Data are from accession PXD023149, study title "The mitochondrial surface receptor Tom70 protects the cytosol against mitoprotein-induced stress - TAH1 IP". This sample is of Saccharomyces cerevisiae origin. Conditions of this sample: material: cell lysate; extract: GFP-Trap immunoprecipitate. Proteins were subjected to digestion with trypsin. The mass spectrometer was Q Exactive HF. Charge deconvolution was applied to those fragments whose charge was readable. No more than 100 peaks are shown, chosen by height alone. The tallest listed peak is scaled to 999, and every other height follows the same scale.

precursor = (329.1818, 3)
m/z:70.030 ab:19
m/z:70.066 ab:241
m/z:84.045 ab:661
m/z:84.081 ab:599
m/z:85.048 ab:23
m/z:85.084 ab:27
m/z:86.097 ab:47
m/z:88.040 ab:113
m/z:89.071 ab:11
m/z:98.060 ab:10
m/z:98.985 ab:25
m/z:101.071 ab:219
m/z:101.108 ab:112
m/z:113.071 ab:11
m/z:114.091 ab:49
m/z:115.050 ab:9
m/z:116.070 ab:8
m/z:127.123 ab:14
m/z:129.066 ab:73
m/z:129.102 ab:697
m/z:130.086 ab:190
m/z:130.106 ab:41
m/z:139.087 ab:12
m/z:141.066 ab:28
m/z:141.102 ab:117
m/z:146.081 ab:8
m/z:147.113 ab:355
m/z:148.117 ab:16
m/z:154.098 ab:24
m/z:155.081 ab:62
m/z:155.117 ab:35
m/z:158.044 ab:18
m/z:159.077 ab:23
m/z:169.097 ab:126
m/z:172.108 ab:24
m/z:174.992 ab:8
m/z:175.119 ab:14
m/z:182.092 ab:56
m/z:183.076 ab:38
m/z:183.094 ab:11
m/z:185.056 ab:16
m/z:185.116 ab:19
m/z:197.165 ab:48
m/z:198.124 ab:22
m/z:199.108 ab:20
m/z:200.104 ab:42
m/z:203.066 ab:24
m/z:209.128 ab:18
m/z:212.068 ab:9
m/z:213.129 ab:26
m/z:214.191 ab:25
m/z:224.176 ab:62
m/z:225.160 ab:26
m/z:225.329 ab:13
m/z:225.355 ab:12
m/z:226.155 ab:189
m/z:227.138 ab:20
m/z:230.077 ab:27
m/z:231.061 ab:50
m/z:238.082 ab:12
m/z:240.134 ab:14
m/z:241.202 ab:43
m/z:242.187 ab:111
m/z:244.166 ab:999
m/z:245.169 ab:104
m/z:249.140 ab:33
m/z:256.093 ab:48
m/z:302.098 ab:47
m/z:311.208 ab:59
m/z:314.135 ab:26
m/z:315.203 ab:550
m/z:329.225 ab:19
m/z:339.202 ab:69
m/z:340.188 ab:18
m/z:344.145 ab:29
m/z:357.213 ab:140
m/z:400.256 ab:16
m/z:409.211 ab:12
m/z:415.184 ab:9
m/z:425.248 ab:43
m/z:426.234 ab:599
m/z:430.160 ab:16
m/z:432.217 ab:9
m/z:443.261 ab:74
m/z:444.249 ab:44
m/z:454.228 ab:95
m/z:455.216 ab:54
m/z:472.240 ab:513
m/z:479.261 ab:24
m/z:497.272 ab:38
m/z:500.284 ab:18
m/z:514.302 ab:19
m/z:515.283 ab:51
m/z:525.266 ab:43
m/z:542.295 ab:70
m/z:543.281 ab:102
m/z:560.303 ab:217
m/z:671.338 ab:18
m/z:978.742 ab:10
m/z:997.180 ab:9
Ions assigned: y1 at 147.113, y2 at 244.166, y3 at 315.203, y4 at 443.261, y5 at 514.302, b2 at 242.187, b3 at 357.213, b4 at 472.240, b5 at 543.281, b6 at 671.338, y1-H2O at 129.102, y1-NH3 at 130.086, y2-H2O at 226.155, y2-NH3 at 227.138, y4-H2O at 425.248, y4-NH3 at 426.234, y5-NH3 at 497.272, y5-NH3(2+) at 249.140, b2-H2O at 224.176, b2-NH3 at 225.160, b3-H2O at 339.202, b3-NH3 at 340.188, b4-H2O at 454.228, b4-NH3 at 455.216, b5-H2O at 525.266, a1 at 101.108, a2 at 214.191, a4 at 444.249, a5 at 515.283, AP-CO internal at 141.102, AP internal at 169.097, AQ-CO internal at 172.108, AQ internal at 200.104, N(deam)D-CO internal at 203.066, N(deam)D internal at 231.061, N(deam)DA internal at 302.098, LN(deam)D internal at 344.145, LN(deam)DA internal at 415.184, N(deam)DAQ internal at 430.160, P immonium at 70.066, Q-NH3 immonium at 84.045, K-NH3 immonium at 84.081, L/I immonium at 86.097, D immonium at 88.040, Q immonium at 101.071, Q-NH3 immonium M+1 at 85.048, K-NH3 immonium M+1 at 85.084, y1-H2O M+1 at 130.106, y1 M+1 at 148.117, y2 M+1 at 245.169
Proposed peptides:
1. KLN(deam)DAQAPK: 99%
Modified residues: deamidation on N3; Formula: C42H72N12O15; Precursor mass error: -0.4 ppm; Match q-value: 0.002; From protein: Immunoglobulin G-binding protein A (spa, P38507); Precursor neutral mass: 984.524 Da; Order not shown by the fragments: K1-L2